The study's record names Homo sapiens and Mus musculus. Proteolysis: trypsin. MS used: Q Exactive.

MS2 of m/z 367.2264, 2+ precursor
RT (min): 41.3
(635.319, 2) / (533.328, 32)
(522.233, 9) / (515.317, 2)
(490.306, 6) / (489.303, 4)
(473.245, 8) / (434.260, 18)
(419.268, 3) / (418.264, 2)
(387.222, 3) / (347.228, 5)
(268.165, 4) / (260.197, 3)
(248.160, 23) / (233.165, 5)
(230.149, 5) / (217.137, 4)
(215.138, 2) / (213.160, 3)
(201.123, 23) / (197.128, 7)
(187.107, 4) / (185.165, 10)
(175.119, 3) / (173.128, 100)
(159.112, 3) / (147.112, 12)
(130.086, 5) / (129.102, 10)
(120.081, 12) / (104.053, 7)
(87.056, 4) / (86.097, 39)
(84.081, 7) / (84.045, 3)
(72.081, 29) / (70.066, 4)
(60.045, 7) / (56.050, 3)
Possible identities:
#1 SLVSVTK: 85%
Modified residues: none
Formula: C32H60N8O11
Intensity explained: 78%
Cleavages seen: 5 of 6
Measured neutral mass: 732.438 Da
Residues the ladder does not order: S1-L2
Fragment assignments: 60.05 a1 | 72.08 imm(V) | 84.08 imm(K-NH3) | 86.10 imm(L/I) | 129.10 y1-H2O | 130.09 y1-NH3 | 147.11 y1 | 159.11 int VS-CO | 173.13 a2 | 185.17 int LV-CO | 187.11 int VS | 201.12 b2 | 213.16 int LV | 230.15 y2-H2O | 248.16 y2 | 347.23 y3 | 387.22 b4 | 434.26 y4 | 515.32 y5-H2O | 533.33 y5